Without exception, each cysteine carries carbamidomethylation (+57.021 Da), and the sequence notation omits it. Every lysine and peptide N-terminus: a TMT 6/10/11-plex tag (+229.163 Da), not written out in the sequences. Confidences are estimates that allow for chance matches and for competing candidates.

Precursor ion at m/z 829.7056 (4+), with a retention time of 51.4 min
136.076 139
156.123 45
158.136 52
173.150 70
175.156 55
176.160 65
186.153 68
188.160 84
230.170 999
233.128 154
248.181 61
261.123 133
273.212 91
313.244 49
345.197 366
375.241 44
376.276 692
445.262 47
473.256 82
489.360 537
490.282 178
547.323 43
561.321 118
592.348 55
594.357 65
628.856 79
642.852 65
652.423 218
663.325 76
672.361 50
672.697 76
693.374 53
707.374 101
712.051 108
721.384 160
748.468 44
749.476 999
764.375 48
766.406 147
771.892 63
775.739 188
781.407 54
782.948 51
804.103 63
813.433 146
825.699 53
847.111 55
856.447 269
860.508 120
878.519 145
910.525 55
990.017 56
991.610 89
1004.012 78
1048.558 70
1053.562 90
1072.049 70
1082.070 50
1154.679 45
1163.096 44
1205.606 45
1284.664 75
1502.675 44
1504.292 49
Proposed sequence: DQW[+3.9949]TKYEEDKFYLEPYLK, 90%
Molecular formula: C145[13C]16H239N27[15N]4O43 | Bond coverage: 16 of 17 | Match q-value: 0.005 | Protein's organism: Mus musculus | Precursor neutral mass: 3314.793 Da
Interpreted peaks: intact tag at 230.170 | y4 at 749.476 | y1 at 376.276 | y2 at 489.360 | b1 at 345.197 | b14^3 at 856.447 | y3 at 652.423 | b12^3 at 775.739 | b11^3 at 721.384 | internal PY-CO at 233.128 | b13^3 at 813.433 | y5 at 878.519 | imm(Y) at 136.076 | internal PY at 261.123 | y5-H2O at 860.508 | b5^2 at 561.321 | b7^2 at 707.374 | y6 at 991.610 | b2 at 473.256 | b3 at 663.325 | b10^3 M+1 at 672.697 | b6^2 at 642.852 | b8^2 at 771.892 | b10^3 at 672.361 | b4 at 764.375 | a2 at 445.262 | b12^2 at 1163.096 | y4^2 at 375.241

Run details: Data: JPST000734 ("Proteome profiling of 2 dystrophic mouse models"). The sample analysed here came from Mus musculus. Cleavage enzyme: trypsin. The instrument was Q Exactive, and the fragmentation method was HCD.